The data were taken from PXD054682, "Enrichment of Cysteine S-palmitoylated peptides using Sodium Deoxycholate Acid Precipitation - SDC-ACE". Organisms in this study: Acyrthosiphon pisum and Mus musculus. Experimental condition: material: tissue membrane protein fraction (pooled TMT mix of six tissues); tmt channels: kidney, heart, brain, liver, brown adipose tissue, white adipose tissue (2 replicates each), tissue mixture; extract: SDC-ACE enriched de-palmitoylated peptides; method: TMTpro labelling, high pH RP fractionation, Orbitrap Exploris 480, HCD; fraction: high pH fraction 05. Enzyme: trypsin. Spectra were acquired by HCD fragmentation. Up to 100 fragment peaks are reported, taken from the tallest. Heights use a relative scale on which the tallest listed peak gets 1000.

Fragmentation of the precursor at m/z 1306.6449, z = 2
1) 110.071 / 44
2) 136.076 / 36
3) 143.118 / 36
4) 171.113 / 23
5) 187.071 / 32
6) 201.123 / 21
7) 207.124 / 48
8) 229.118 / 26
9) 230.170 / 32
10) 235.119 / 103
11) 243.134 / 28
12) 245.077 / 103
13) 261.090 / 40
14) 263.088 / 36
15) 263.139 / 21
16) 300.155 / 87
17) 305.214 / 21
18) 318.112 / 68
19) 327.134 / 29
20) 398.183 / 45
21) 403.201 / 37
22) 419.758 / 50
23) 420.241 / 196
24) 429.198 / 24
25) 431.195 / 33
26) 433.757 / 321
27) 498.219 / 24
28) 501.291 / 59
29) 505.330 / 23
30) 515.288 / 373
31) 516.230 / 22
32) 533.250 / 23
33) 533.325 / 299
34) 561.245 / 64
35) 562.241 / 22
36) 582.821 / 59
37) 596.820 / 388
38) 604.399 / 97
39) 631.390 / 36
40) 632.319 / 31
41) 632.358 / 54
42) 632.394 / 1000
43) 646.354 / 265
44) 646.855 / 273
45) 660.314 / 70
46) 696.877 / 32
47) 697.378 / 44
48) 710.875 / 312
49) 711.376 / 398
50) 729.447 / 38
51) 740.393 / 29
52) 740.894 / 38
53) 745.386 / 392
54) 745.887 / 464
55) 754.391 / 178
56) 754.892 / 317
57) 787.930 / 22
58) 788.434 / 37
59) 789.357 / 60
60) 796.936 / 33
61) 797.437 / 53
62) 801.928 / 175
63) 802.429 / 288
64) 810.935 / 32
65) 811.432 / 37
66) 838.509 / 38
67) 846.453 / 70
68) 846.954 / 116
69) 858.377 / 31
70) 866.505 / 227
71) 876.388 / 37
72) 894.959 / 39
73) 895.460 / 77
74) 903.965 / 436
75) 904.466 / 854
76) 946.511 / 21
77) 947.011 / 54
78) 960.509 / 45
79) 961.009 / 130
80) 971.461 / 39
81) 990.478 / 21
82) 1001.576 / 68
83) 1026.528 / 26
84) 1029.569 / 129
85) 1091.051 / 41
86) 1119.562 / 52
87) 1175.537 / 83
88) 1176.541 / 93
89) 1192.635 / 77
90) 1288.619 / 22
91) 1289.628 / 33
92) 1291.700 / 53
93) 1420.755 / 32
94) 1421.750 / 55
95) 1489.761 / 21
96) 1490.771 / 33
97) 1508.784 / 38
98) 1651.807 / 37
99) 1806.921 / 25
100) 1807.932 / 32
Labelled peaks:
263.088 → y2 +ED
562.241 → y5 +EGL
420.241 → b1 +(tmtpro)-D
533.325 → b2 +L
632.394 → b3 +V
729.447 → b4 +P
866.505 → b5 +H
1029.569 → b6 +Y
1192.635 → b7 +Y
1291.700 → b8 +V
1420.755 → b9 +E
754.391 → b10++ +S
810.935 → b11++ +I
846.453 → b12++ +A
1806.921 → b13 +D
903.965 → b13++
960.509 → b14++ +L
245.077 → y2-H2O
1489.761 → b10-H2O
745.386 → b10-H2O++
801.928 → b11-H2O++
894.959 → b13-H2O++
505.330 → a2
604.399 → a3
838.509 → a5
1001.576 → a6
300.155 → int IAD
318.112 → int MEG
398.183 → int PHY
429.198 → int EGLE
431.195 → int ADLM
561.245 → int PHYY
660.314 → int PHYYV
789.357 → int PHYYVE
110.071 → immonium H
136.076 → immonium Y
305.214 → cleaved tag
745.887 → b10-H2O++ iso1
754.892 → b10++ iso1
802.429 → b11-H2O++ iso1
811.432 → b11++ iso1
846.954 → b12++ iso1
895.460 → b13-H2O++ iso1
904.466 → b13++ iso1
1421.750 → b9 iso1
1490.771 → b10-H2O iso1
1807.932 → b13 iso1
Peptide call: (tmtpro)-DLVPHYYVESIADLMEGLED
Confidence in the match: 0.99
Modifications: a TMTpro tag on the N-terminus; Molecular formula: C111[13C]7H179N23[15N]2O39S; Bond coverage: 16 of 19